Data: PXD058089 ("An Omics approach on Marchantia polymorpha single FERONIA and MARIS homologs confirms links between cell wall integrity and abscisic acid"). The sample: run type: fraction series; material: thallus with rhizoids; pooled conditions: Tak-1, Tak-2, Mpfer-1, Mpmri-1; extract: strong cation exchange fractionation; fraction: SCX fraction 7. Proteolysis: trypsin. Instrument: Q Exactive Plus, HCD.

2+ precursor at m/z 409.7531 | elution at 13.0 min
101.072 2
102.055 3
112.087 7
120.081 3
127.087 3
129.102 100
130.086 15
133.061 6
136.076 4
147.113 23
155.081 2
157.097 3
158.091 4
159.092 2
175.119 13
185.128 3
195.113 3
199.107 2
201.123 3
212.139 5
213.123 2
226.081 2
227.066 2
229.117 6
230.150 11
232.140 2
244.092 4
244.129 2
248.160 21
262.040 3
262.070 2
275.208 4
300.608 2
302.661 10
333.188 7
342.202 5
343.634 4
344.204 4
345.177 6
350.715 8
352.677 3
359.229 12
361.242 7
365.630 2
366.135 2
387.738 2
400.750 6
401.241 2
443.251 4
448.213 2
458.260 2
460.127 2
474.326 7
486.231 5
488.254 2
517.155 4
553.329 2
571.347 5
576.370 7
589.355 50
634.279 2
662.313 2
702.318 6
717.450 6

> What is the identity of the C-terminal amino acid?
Residue: lysine (K).

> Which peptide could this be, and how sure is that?
#1 TKDLLTK 99%

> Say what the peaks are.
129.102 y(1)-H2O, 589.355 y(5), 147.113 y(1), 248.160 y(2), 130.086 y(1)-NH3, 359.229 y(6)²⁺, 230.150 b(2), 350.715 y(6)-NH3²⁺, 474.326 y(4), 361.242 y(3), 345.177 b(3), 717.450 y(6), 229.117 int DL, 400.750 parent-H2O²⁺, 571.347 b(5), 342.202 int DLL, 212.139 b(2)-H2O, 443.251 int DLLT, 201.123 int DL-CO, 458.260 b(4), 401.241 parent-NH3²⁺, 213.123 b(2)-NH3, 244.129 int KD, 553.329 b(5)-H2O